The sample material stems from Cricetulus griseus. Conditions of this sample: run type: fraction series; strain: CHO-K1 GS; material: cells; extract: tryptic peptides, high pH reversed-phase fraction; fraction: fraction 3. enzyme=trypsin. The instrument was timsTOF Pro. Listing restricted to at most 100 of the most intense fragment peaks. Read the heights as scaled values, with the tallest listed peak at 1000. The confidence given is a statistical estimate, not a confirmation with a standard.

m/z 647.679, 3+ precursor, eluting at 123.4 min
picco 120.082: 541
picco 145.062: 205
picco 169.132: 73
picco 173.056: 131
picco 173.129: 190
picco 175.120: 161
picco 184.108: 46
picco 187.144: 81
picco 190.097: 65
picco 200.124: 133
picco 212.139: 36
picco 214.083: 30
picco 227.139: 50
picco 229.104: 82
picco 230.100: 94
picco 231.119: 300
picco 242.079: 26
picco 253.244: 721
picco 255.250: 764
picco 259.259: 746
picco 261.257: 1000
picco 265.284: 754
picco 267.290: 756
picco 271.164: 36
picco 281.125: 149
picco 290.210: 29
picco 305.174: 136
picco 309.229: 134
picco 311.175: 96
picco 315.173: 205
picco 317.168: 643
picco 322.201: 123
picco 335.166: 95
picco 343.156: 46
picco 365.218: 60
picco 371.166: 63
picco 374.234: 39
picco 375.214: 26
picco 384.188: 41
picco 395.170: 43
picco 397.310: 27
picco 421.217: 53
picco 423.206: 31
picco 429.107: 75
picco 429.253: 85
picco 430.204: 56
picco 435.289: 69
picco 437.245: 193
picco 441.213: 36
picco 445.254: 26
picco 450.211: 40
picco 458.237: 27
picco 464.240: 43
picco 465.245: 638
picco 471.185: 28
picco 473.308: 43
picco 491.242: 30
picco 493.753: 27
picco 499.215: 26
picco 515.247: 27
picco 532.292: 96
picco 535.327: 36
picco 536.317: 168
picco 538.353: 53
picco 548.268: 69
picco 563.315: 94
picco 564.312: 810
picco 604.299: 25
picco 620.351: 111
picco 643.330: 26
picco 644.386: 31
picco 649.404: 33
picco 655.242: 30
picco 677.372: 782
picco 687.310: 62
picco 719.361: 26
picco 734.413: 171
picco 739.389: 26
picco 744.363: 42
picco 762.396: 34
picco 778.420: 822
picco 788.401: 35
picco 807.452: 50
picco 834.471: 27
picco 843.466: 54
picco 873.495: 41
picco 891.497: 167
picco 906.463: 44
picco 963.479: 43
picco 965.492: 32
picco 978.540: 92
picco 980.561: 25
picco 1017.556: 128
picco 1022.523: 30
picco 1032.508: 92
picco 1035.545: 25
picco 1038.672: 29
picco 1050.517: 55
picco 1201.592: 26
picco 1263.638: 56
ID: [TMTpro]-C[Carbamidomethyl]VIGGDGSLTGANIFR, 99%
Modified residues: a TMTpro tag on the N-terminus and carbamidomethylation on C1; Theoretical neutral mass: 1940.0110 Da; Share of listed intensity explained: 35%; Cleavages seen: 10 of 15; Order not shown by the fragments: I3-G4, G5-D6, A12-F15
Marked peaks:
| m/z | ion |
|---|---|
| 120.082 | immonium F |
| 175.120 | y1 |
| 437.245 | a1 |
| 465.245 | b1 |
| 532.292 | y4-NH3 |
| 536.317 | a2 |
| 564.312 | b2 |
| 604.299 | y12++ |
| 620.351 | y5 |
| 649.404 | a3 |
| 677.372 | y6 |
| 734.413 | b4 |
| 778.420 | y7 |
| 873.495 | y8-H2O |
| 891.497 | y8 |
| 906.463 | b6 |
| 963.479 | b7 |
| 978.540 | y9 |
| 1017.556 | y10-H2O |
| 1022.523 | a8 |
| 1032.508 | b8-H2O |
| 1035.545 | y10 |
| 1050.517 | b8 |